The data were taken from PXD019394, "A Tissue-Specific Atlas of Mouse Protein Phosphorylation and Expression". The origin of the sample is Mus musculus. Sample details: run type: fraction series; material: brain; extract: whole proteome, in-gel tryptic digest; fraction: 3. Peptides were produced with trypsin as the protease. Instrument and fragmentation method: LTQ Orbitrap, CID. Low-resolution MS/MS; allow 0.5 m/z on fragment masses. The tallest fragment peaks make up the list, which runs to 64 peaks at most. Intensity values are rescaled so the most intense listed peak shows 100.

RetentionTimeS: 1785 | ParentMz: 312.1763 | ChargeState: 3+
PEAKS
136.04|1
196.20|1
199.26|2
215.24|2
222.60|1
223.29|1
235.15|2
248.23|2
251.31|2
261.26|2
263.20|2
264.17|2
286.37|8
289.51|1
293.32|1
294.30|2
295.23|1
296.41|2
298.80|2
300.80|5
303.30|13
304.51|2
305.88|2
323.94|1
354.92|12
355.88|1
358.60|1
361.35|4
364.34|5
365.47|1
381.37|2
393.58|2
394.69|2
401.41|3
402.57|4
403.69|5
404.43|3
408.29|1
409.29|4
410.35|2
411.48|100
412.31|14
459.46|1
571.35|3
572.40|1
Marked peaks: y4 (571.35) | y4^2+ (286.37) | y5^2+ (354.92) | y6^2+ (411.48) | b3 (364.34) | a2 (199.26) | b3 iso1 (365.47) | y4 iso1 (572.40)
Candidate peptides:
1. IIHYFNK 99%
Mods: none
Precursor mass error: -0.2 ppm
Intensity explained: 57%